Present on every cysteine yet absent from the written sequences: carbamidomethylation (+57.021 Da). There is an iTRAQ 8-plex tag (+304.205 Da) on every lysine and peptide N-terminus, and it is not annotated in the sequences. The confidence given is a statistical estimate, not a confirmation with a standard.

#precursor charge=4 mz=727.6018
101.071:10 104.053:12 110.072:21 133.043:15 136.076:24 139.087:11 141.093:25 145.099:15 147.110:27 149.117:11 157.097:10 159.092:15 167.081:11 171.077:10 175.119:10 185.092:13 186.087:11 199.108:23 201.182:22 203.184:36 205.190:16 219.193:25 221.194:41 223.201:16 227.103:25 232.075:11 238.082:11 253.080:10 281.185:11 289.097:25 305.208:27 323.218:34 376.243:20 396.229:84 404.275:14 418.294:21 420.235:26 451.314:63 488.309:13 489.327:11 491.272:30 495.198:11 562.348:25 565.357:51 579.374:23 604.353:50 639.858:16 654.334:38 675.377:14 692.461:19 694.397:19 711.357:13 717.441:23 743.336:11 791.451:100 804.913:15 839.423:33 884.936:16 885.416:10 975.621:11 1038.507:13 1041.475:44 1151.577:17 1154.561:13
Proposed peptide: DAYGQSDIEDSMICAGVPEGGK
ID confidence: 99%
Modified residues: only the fixed ones; Molecular formula: C108[13C]14H195N31[15N]2O44S2; Precursor mass error: -3.7 ppm; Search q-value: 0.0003; Order not fixed by the main ion series: S6-D7, E9-V17
Fragment ions:
imm. Q	101.071
imm. M	104.053
imm. C(cam)	133.043
imm. Y	136.076
CAG internal	289.097
cleaved tag	305.208
y5++	396.229
b1	420.235
y1	451.314
b2	491.272
y3	565.357
b3	654.334
y4	694.397
b4	711.357
y5	791.451
b5	839.423
b7	1041.475
b8	1154.561

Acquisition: Taxon: Penaeus vannamei. Sample details: material: hepatopancreas; treatment: white spot syndrome virus infection; time: 12 h post infection. Proteins were proteolysed with trypsin. Tandem mass spectra were obtained on Q Exactive HF.